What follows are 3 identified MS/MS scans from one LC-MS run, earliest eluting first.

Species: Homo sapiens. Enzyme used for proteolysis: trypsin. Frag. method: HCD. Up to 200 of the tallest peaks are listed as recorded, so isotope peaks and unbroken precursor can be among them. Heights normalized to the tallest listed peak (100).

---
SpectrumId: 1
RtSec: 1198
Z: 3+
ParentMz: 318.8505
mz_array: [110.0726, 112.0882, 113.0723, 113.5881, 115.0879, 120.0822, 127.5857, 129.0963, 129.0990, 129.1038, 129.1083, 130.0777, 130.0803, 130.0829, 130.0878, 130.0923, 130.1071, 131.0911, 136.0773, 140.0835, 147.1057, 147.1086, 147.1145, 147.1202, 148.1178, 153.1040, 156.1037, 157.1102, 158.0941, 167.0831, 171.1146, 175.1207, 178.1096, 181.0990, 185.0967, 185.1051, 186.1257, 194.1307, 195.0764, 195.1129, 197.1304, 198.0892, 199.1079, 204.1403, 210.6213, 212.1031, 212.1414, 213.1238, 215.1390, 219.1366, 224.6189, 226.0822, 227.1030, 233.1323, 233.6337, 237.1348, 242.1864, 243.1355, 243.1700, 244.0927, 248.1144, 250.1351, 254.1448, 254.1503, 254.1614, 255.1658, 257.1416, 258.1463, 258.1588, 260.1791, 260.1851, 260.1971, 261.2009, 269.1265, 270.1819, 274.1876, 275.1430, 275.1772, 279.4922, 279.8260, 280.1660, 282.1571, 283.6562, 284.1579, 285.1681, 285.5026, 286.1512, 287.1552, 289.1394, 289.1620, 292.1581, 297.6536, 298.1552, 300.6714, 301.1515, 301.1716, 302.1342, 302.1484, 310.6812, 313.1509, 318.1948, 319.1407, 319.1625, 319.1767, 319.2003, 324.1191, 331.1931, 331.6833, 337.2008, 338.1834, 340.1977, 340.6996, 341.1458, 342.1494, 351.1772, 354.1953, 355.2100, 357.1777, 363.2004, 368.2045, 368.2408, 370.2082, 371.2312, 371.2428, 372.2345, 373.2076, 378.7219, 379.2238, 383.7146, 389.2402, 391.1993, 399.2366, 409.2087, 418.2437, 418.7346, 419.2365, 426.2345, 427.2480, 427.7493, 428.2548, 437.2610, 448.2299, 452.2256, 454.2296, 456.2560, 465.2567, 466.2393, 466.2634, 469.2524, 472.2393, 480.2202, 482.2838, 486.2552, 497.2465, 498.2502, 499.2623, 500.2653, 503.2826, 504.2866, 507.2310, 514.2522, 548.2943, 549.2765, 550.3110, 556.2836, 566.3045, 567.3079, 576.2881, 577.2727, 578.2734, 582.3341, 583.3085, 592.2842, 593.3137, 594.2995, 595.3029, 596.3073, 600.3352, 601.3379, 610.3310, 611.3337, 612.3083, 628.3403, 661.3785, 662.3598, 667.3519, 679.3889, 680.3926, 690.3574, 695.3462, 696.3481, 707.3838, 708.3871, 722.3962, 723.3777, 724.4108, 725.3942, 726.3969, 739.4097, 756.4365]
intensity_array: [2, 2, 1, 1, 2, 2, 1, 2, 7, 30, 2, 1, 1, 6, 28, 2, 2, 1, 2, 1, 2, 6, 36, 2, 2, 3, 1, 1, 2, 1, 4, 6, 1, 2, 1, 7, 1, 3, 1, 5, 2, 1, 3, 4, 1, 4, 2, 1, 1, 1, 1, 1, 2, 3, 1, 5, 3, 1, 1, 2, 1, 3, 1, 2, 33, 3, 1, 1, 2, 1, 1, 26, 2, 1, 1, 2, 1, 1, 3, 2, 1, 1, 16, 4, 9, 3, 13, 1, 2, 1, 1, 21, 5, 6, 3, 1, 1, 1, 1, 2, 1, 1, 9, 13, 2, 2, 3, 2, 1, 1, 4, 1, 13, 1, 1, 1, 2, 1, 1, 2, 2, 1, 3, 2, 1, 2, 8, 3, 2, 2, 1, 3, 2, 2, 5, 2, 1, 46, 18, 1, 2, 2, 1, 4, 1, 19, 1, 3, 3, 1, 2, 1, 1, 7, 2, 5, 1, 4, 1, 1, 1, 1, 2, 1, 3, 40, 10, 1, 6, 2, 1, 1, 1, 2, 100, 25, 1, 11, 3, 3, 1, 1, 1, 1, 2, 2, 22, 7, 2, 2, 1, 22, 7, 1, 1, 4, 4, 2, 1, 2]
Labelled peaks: 594.2995 [int PRPNE]; 427.2480 [y7 2+]; 566.3045 [b5]; 147.1145 [y1]; 129.1038 [y1-H2O]; 130.0878 [y1-NH3]; 260.1971 [y2]; 595.3029 [int PRPNE isotope]; 707.3838 [int PRPNEL]; 465.2567 [int PRPN]; 427.7493 [y7 2+ isotope]; 283.6562 [b5 2+]; 341.1458 [int PNE]; 600.3352 [y5]; 567.3079 [b5 isotope]; 285.1681 [y7 3+]; 378.7219 [y6 2+]; 497.2465 [int RPNE]; 708.3871 [int PRPNEL isotope]; 300.6714 [y5 2+]; 418.7346 [y7-NH3 2+]; 171.1146 [a2]; 284.1579 [b5 2+ isotope]; 454.2296 [int PNEL]; 503.2826 [y4]; 371.2312 [y3-H2O]; 242.1864 [y2-H2O]; 379.2238 [y6 2+ isotope]; 466.2634 [int PRPN isotope]; 285.5026 [y7 3+ isotope]; 601.3379 [y5 isotope]; 199.1079 [b2]; 419.2365 [y7-NH3 2+ isotope]; 261.2009 [y2 isotope]; 355.2100 [b3]; 695.3462 [b6]; 389.2402 [y3]; 148.1178 [y1 isotope]; 418.2437 [y7-H2O 2+]; 112.0882 [imm(R-NH3)]; 181.0990 [b2-H2O]; 498.2502 [int RPNE isotope]; 368.2045 [int RPN]; 756.4365 [y6]; 549.2765 [b5-NH3]; 667.3519 [a6]; 486.2552 [y4-NH3]; 739.4097 [y6-NH3]; 342.1494 [int PNE isotope]; 243.1700 [y2-NH3]; 131.0911 [y1-NH3 isotope]; 357.1777 [int NEL]; 337.2008 [b3-H2O]; 292.1581 [y5-NH3 2+]; 428.2548 [y7 2+ 2nd isotope]; 301.1716 [y5 2+ isotope]; 370.2082 [y6-NH3 2+]; 275.1430 [b5-NH3 2+]; 548.2943 [b5-H2O]; 696.3481 [b6 isotope]; 178.1096 [b3 2+]; 596.3073 [int PRPNE 2nd isotope]; 338.1834 [b3-NH3]; 372.2345 [y3-H2O isotope]; 504.2866 [y4 isotope]; 583.3085 [y5-NH3]
Suggested sequence: TPRPNELK
Match confidence: 0.99
Share of listed intensity explained: 61%
Observed mass: 953.530 Da

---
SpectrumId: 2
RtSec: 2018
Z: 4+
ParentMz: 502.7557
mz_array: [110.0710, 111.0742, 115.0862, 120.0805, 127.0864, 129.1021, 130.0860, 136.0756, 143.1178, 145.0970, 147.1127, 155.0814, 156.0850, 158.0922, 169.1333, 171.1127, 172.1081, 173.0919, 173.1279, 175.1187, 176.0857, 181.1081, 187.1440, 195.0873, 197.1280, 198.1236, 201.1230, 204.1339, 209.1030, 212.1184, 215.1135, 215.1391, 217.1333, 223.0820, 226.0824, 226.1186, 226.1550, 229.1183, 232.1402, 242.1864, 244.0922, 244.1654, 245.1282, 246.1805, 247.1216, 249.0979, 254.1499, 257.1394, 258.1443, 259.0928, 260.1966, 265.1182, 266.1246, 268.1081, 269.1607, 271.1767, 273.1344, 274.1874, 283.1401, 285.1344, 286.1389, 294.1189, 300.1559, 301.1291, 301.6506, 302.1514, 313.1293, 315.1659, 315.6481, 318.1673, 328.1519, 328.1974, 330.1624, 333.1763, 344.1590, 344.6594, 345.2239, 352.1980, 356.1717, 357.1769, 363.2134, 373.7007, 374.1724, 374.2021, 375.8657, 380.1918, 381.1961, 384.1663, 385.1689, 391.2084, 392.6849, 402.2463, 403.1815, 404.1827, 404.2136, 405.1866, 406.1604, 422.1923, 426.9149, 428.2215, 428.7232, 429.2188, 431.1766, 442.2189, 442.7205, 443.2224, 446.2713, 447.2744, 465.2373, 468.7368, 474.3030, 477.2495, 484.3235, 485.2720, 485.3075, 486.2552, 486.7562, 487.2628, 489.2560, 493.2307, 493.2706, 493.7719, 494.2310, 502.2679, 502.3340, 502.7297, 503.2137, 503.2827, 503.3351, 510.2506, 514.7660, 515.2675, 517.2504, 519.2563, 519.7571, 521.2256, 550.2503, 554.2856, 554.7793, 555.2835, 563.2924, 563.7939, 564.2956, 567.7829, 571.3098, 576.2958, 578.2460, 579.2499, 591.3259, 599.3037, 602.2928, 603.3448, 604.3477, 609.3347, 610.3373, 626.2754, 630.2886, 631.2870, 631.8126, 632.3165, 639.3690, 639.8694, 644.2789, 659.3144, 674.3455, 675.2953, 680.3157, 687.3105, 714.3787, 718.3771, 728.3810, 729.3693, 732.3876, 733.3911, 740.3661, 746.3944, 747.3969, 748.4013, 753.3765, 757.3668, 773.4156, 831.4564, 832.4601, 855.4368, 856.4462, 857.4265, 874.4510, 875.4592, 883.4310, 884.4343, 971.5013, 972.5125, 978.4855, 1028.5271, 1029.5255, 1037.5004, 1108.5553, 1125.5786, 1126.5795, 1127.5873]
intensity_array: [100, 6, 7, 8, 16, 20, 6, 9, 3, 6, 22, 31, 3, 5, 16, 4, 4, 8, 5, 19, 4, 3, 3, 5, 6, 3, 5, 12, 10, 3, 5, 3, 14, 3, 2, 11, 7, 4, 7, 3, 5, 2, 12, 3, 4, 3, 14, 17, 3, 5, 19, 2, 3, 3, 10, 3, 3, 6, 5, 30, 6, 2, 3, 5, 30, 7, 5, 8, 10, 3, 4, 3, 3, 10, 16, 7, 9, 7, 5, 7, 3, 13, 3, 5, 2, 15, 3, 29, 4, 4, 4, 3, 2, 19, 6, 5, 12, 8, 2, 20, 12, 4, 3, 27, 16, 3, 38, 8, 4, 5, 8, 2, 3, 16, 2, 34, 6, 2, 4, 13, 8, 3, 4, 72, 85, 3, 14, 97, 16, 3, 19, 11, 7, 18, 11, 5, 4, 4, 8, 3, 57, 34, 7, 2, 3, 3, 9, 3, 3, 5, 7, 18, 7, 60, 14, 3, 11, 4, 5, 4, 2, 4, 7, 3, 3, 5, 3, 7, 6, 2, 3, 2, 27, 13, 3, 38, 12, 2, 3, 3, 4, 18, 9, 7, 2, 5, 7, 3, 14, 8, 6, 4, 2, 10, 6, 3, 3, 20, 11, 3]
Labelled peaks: 110.0710 [imm(H)]; 609.3347 [y5]; 563.2924 [y10 2+]; 446.2713 [y4]; 746.3944 [y6]; 563.7939 [y10 2+ isotope]; 486.2552 [y8 2+]; 155.0814 [int GP]; 285.1344 [b2]; 442.2189 [b8 2+]; 1125.5786 [y10]; 514.7660 [y9 2+]; 175.1187 [y1]; 404.1827 [b3-H2O]; 519.2563 [b10 2+]; 257.1394 [a2]; 442.7205 [b8 2+ isotope]; 127.0864 [int GP-CO]; 344.1590 [b6 2+]; 169.1333 [int PV-CO]; 380.1918 [int PGPQ]; 254.1499 [int GPV]; 610.3373 [y5 isotope]; 883.4310 [b8]; 373.7007 [y6 2+]; 493.2307 [b4]; 747.3969 [y6 isotope]; 226.1186 [int PQ]; 519.7571 [b10 2+ isotope]; 515.2675 [y9 2+ isotope]; 1126.5795 [y10 isotope]; 630.2886 [b5]; 1028.5271 [y9]; 209.1030 [int HA]; 315.6481 [b5 2+]; 345.2239 [y3]; 136.0756 [imm(Y)]; 884.4343 [b8 isotope]; 120.0805 [imm(F)]; 554.7793 [y10-NH3 2+]; 422.1923 [b3]; 447.2744 [y4 isotope]; 564.2956 [y10 2+ 2nd isotope]; 874.4510 [y7]; 232.1402 [y2]; 602.2928 [a5]; 344.6594 [b6 2+ isotope]; 517.2504 [int PGPQH]; 855.4368 [a8]; 687.3105 [b6]; 1029.5255 [y9 isotope]; 971.5013 [y8]; 486.7562 [y8 2+ isotope]; 111.0742 [imm(H) isotope]; 286.1389 [b2 isotope]; 197.1280 [int PV]; 356.1717 [int FHA]; 195.0873 [int HG]; 301.1291 [int HY]; 283.1401 [int GPQ]; 215.1135 [y2-NH3]; 158.0922 [y1-NH3]; 374.2021 [y6 2+ isotope]; 857.4265 [y7-NH3]; 631.8126 [b12 2+]; 405.1866 [b3-H2O isotope]; 972.5125 [y8 isotope]; 171.1127 [int LG]; 465.2373 [a4]; 392.6849 [b7 2+]; 391.2084 [int HGPV]; 247.1216 [b4 2+]; 632.3165 [b12 2+ isotope]; 429.2188 [y7-NH3 2+]; 631.2870 [b5 isotope]; 494.2310 [b4 isotope]; 554.2856 [y10-H2O 2+]; 1108.5553 [y10-NH3]; 1037.5004 [b10]; 328.1974 [y3-NH3]; 510.2506 [b10-H2O 2+]; 443.2224 [b8 2+ 2nd isotope]; 555.2835 [y10-NH3 2+ isotope]; 181.1081 [int HA-CO]; 258.1443 [a2 isotope]; 875.4592 [y7 isotope]; 381.1961 [int PGPQ isotope]; 273.1344 [int HY-CO]; 728.3810 [y6-H2O]; 266.1246 [int QH]; 659.3144 [a6]; 187.1440 [int TL-CO]; 591.3259 [y5-H2O]; 680.3157 [int PGPQHY]; 156.0850 [int GP isotope]; 1127.5873 [y10 2nd isotope]; 198.1236 [int PQ-CO]; 143.1178 [int LG-CO]; 215.1391 [int TL]; 477.2495 [y8-H2O 2+]; 729.3693 [y6-NH3]; 403.1815 [int HAHG]; 265.1182 [int YT]; 375.8657 [y10 3+]; 567.7829 [b11 2+]; 856.4462 [a8 isotope]; 748.4013 [y6 2nd isotope]
Suggested sequence: HFHAHGPVPGPQHYTLGR
Match confidence: 0.99
Share of listed intensity explained: 56%
Observed mass: 2006.994 Da

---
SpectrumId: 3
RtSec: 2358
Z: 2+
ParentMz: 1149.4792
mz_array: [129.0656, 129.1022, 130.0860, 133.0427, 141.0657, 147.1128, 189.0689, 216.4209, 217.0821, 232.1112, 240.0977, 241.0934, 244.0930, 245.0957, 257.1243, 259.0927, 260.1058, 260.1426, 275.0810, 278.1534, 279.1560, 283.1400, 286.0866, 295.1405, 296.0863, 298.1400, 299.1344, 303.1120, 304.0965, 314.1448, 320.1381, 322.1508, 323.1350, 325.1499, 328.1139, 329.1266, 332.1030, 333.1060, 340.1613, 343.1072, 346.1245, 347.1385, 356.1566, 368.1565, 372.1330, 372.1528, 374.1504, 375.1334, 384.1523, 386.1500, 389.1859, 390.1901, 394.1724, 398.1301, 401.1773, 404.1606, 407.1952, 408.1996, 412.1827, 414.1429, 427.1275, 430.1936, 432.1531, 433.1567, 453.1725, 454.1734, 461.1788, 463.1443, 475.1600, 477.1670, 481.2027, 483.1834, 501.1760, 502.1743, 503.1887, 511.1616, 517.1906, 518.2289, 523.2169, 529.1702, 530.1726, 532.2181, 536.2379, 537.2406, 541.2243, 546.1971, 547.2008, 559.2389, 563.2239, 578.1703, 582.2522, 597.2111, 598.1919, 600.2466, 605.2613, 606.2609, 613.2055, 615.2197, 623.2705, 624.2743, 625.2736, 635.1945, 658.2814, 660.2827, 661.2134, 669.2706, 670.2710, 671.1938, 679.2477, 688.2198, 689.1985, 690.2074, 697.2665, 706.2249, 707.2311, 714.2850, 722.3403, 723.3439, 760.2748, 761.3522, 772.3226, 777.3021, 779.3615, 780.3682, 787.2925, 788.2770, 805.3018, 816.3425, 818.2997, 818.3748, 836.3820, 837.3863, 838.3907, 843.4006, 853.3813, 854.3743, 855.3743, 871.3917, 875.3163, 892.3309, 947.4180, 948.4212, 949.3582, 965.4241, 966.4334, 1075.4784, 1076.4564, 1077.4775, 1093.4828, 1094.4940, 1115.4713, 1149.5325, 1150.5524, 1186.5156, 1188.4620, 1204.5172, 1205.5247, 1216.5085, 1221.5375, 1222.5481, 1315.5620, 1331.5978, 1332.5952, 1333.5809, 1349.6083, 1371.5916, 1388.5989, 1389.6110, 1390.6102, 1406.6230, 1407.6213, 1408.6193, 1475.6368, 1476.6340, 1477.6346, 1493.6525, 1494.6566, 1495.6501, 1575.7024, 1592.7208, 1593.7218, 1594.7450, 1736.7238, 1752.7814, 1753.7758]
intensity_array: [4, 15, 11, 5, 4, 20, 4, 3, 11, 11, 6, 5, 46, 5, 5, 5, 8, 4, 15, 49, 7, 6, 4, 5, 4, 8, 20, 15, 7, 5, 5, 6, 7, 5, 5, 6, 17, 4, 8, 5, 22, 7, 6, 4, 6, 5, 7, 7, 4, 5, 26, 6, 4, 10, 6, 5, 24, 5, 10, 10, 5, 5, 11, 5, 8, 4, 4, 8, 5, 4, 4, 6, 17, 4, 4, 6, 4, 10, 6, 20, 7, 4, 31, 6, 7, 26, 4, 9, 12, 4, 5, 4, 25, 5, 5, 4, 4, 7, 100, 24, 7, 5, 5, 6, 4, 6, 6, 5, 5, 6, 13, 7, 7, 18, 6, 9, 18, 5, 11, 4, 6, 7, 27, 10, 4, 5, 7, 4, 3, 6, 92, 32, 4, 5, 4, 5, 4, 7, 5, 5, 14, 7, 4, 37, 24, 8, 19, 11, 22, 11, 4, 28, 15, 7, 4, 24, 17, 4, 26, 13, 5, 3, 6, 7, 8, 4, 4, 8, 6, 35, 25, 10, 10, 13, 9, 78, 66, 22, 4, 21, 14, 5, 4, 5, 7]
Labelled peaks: 623.2705 [y5]; 836.3820 [y8]; 1493.6525 [y14]; 1494.6566 [y14 isotope]; 278.1534 [y2]; 244.0930 [b3]; 965.4241 [y9]; 1406.6230 [y13]; 837.3863 [y8 isotope]; 536.2379 [y4]; 779.3615 [y7]; 389.1859 [y3-H2O]; 546.1971 [b6]; 1221.5375 [y11]; 1407.6213 [y13 isotope]; 1204.5172 [y11-NH3]; 624.2743 [y5 isotope]; 407.1952 [y3]; 966.4334 [y9 isotope]; 346.1245 [int SEE]; 1495.6501 [y14 2nd isotope]; 1093.4828 [y10]; 1592.7208 [y15]; 147.1128 [y1]; 529.1702 [b6-NH3]; 1076.4564 [y10-NH3]; 722.3403 [y6]; 706.2249 [b7]; 332.1030 [int GNC(cam)]; 1205.5247 [y11-NH3 isotope]; 275.0810 [int NC(cam)]; 129.1022 [y1-H2O]; 303.1120 [int MGN]; 947.4180 [y9-H2O]; 1593.7218 [y15 isotope]; 1476.6340 [y14-NH3]; 689.1985 [b7-NH3]; 1222.5481 [y11 isotope]; 1094.4940 [y10 isotope]; 130.0860 [y1-NH3]; 432.1531 [b5]; 217.0821 [int SE]; 232.1112 [int C(cam)V-CO]; 518.2289 [y4-H2O]; 1408.6193 [y13 2nd isotope]; 780.3682 [y7 isotope]; 1475.6368 [y14-H2O]; 414.1429 [b5-H2O]; 1477.6346 [y14-NH3 isotope]; 1075.4784 [y10-H2O]; 1349.6083 [y12]; 463.1443 [int MGNC(cam)]; 260.1058 [int C(cam)V]; 530.1726 [b6-NH3 isotope]; 690.2074 [b7-NH3 isotope]; 375.1334 [b4]; 805.3018 [b8]; 625.2736 [y5 2nd isotope]; 304.0965 [int GDM]; 279.1560 [y2 isotope]; 347.1385 [a4]; 374.1504 [int NC(cam)V]; 777.3021 [a8]; 948.4212 [y9-H2O isotope]; 537.2406 [y4 isotope]; 688.2198 [b7-H2O]; 707.2311 [b7 isotope]; 390.1901 [y3-H2O isotope]; 401.1773 [int SGQQ]; 818.3748 [y8-H2O]; 723.3439 [y6 isotope]; 328.1139 [int SEE-H2O]; 605.2613 [y5-H2O]; 257.1243 [int QQ]; 245.0957 [b3 isotope]; 404.1606 [a5]; 133.0427 [imm(C(cam))]; 892.3309 [b9]; 433.1567 [b5 isotope]; 314.1448 [int GQQ]; 788.2770 [b8-NH3]; 259.0927 [int EE]; 408.1996 [y3 isotope]; 372.1528 [int QEGG]; 1575.7024 [y15-NH3]; 547.2008 [b6 isotope]; 129.0656 [b2]; 606.2609 [y5-H2O isotope]; 461.1788 [int NC(cam)VS]; 189.0689 [int MG]; 838.3907 [y8 2nd isotope]; 333.1060 [int GNC(cam) isotope]; 761.3522 [y7-H2O]; 949.3582 [b10]; 477.1670 [int SEEM]; 260.1426 [y2-H2O]; 787.2925 [b8-H2O]; 1388.5989 [y13-H2O]; 1331.5978 [y12-H2O]
Suggested sequence: AGDMGNC(cam)VSGQQQEGGVSEEMK
Match confidence: 0.99
Share of listed intensity explained: 73%
Observed mass: 2296.944 Da